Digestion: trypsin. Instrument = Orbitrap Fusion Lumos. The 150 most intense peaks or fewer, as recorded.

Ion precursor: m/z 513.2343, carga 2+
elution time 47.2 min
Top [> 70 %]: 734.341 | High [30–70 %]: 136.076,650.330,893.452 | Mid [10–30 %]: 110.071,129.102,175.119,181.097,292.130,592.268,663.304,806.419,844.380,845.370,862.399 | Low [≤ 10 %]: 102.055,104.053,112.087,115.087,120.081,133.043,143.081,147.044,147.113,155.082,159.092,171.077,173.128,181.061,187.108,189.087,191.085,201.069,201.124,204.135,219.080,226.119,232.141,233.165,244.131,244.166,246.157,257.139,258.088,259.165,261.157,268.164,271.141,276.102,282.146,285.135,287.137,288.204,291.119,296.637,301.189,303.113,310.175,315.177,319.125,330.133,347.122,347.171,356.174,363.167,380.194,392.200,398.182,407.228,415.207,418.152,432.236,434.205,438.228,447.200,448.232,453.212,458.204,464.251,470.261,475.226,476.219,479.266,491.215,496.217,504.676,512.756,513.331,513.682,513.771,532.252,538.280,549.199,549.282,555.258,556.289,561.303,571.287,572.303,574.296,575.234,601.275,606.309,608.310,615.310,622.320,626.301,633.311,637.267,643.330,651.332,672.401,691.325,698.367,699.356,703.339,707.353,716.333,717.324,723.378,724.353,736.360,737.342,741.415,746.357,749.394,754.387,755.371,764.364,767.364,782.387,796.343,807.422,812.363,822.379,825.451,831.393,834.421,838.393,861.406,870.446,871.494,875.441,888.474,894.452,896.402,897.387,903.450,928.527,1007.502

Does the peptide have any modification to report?
Yes, as follows: carbamidomethylation on C5.

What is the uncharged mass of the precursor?
Result 1024.454 Da; calc: (m/z − 1.00728) × 2.

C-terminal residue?
That is arginine (R).

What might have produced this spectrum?
YQAAC[Carbamidomethyl]WAR
Chance of being right: 99%
Other contenders: none found

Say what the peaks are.
112.087 Imm-R-NH3
115.087 int(AA-CO)
133.043 Imm-C(cam)
136.076 Imm-Y
143.081 int(AA)
159.092 Imm-W
175.119 y1
246.157 y2
271.141 int(QAA)
292.130 b2
296.637 y4++
303.113 int(AAC[Carbamidomethyl])
363.167 b3
415.207 y3-NH3
418.152 int(AC[Carbamidomethyl]W)
432.236 y3
434.205 b4
575.234 y4-NH3
592.268 y4
663.304 y5
734.341 y6
845.370 y7-NH3
862.399 y7

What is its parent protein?
Hemocyanin/hexamerin middle domain-containing protein (g.40478, A0A1B6FQ89, Cuerna arida), residues 89 to 96; the same sequence is also encoded elsewhere (other genes: 5).

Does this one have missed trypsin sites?
None.

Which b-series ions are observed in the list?
b2, b3 and b4.